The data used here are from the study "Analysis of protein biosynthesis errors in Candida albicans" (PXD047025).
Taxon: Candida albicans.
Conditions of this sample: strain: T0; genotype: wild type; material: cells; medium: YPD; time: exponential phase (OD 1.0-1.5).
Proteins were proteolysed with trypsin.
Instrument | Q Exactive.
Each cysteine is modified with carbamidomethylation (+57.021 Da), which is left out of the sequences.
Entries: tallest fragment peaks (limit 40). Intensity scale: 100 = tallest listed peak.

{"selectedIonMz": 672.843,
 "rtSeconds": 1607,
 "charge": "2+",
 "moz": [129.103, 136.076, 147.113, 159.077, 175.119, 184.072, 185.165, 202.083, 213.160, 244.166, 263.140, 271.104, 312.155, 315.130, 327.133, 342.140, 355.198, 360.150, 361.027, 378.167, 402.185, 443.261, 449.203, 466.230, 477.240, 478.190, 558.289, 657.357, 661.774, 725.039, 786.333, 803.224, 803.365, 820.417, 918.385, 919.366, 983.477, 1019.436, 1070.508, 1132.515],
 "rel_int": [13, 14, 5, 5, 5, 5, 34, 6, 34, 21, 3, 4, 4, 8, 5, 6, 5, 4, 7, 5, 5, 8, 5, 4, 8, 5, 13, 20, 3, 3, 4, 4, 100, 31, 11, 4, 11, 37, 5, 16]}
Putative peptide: VIITDPNDSTNR
ID confidence: 99%
Modifications: none
Calculated mass: 1343.6681 Da
Share of listed intensity explained: 52%
Bonds covered: 6 of 11
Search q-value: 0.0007
From protein: Glucose-6-phosphate 1-epimerase (CAALFM_C501230CA, Q5A1Q0)
Taxon: Candida albicans
Order not fixed by the main ion series: V1-I2, P6-D8, S9-N11
Assignments:
mz,ion
175.119,y1
185.165,a2
213.160,b2
402.185,y7^2
477.240,y4
786.333,y7-NH3
803.365,y7
918.385,y8
1019.436,y9
1132.515,y10
Probably mixed in: ASNSYYVDAQPK, 2+, precursor 671.82. Ions: y1 147.113, b2 159.077, y2 244.166, b4 360.150, y4 443.261, y5 558.289, y6 657.357, y7 820.417, y8 983.477, y9 1070.508